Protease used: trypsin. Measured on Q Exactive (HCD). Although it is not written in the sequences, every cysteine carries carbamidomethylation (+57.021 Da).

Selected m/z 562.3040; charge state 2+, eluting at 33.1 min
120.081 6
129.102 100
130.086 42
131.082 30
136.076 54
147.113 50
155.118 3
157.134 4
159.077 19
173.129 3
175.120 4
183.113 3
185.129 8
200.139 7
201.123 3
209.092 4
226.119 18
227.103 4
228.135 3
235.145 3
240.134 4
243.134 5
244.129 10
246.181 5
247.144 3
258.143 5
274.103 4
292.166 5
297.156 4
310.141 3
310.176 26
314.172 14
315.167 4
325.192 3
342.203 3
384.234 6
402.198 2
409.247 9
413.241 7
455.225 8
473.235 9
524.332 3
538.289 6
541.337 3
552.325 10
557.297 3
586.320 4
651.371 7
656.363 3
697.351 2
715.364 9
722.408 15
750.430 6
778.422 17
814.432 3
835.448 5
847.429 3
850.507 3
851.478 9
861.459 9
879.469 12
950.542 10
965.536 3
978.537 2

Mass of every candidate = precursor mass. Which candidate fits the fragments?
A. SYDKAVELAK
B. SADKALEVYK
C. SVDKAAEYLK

The answer is B, SADKALEVYK. Looking at matched b and y ions, we get 1 for A, 15 for B and 1 for C.

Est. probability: 0.99
Identified fragments:
m/z 147.11: y1
m/z 310.18: y2
m/z 409.25: y3
m/z 538.29: y4
m/z 651.37: y5
m/z 722.41: y6
m/z 850.51: y7
m/z 965.54: y8
m/z 159.08: b2
m/z 274.10: b3
m/z 402.20: b4
m/z 473.24: b5
m/z 586.32: b6
m/z 715.36: b7
m/z 814.43: b8
m/z 129.10: y1-H2O
m/z 130.09: y1-NH3
m/z 292.17: y2-H2O
m/z 455.23: b5-H2O
m/z 697.35: b7-H2O
m/z 131.08: a2
m/z 157.13: internal AL-CO
m/z 185.13: internal AL
m/z 200.14: internal KA
m/z 243.13: internal LE
m/z 244.13: internal DK
m/z 314.17: internal ALE
m/z 315.17: internal ADK
m/z 342.20: internal LEV
m/z 413.24: internal ALEV
m/z 136.08: immonium Y